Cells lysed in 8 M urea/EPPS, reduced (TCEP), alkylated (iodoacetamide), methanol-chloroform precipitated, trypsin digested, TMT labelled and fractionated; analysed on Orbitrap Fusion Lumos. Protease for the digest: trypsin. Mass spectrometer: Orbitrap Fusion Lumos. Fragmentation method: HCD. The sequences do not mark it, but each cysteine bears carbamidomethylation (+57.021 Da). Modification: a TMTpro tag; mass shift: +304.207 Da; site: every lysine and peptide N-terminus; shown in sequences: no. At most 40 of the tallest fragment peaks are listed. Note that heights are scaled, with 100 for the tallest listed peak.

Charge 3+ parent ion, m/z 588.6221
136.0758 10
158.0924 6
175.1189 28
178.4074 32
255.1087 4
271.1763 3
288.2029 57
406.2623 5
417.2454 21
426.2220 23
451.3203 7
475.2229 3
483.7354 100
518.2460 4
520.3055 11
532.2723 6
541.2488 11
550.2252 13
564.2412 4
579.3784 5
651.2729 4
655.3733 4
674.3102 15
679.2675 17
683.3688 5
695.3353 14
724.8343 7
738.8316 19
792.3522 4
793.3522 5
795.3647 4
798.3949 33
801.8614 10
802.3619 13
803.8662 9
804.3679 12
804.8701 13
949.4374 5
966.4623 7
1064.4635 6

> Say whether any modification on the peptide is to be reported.
Yes. Modification list: deamidation on N4.

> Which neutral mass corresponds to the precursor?
M = (m/z − 1.00728) × 3 = 1762.844 Da.

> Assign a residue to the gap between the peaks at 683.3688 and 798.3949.
Taking the difference yields 115.0261, in agreement with asparagine (N) with deamidation, residue mass 115.0269.

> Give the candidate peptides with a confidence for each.
1) TNYN[Deamidated]DRYDEIR - secure

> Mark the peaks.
[(175.1189, "y1"), (288.2029, "y2"), (417.2454, "y3"), (532.2723, "y4"), (695.3353, "y5"), (426.2220, "y6²⁺"), (966.4623, "y7"), (483.7354, "y7²⁺"), (541.2488, "y8²⁺"), (406.2623, "b1"), (520.3055, "b2"), (683.3688, "b3"), (798.3949, "b4"), (674.3102, "b8²⁺"), (738.8316, "b9²⁺"), (158.0924, "y1-NH3"), (271.1763, "y2-NH3"), (949.4374, "y7-NH3"), (475.2229, "y7-NH3²⁺"), (1064.4635, "y8-NH3"), (655.3733, "a3"), (550.2252, "YN[Deamidated]DR internal"), (564.2412, "RYDE internal"), (136.0758, "immonium Y")]